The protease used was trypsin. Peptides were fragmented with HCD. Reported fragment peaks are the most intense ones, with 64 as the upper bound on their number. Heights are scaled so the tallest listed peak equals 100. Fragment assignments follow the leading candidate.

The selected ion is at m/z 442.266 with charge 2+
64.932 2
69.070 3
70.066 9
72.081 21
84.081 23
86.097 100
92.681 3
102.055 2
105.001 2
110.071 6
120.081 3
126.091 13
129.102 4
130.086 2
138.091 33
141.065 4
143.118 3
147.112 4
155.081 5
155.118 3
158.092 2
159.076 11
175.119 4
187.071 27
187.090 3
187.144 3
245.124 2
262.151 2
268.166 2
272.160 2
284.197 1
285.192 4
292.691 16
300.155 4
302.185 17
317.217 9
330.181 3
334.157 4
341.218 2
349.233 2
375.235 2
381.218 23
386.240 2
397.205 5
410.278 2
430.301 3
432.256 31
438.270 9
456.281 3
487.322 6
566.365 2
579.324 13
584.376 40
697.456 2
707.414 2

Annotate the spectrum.
70.066 → immonium P
84.081 → immonium K-NH3
86.097 → immonium L/I
102.055 → immonium E
126.091 → immonium K(ac)-NH3
129.102 → y1-H2O+
130.086 → y1-NH3+
143.118 → immonium K(ac)
147.112 → y1+
155.081 → int. PG
159.076 → a2+
187.071 → b2+
268.166 → int. IPG
272.160 → a3+
284.197 → int. LK(+42.01)
292.691 → y5++
300.155 → b3+
317.217 → y2+
341.218 → int. GLK(+42.01)
349.233 → y6++
397.205 → b4+
430.301 → y3+
438.270 → int. PGLK(+42.01)
487.322 → y4+
584.376 → y5+
697.456 → y6+

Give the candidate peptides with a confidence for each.
1) GEIPGLK(+42.01)K, 90%

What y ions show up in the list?
y1, y2, y3, y4, y5 and y6.

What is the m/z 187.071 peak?
Assignment for m/z 187.071: b2+, i.e. the first 2 residues (GE), charge 1+.

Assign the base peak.
m/z 86.097 is assigned as immonium L/I, that is, the immonium ion of leucine or isoleucine.

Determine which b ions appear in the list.
b2, b3 and b4.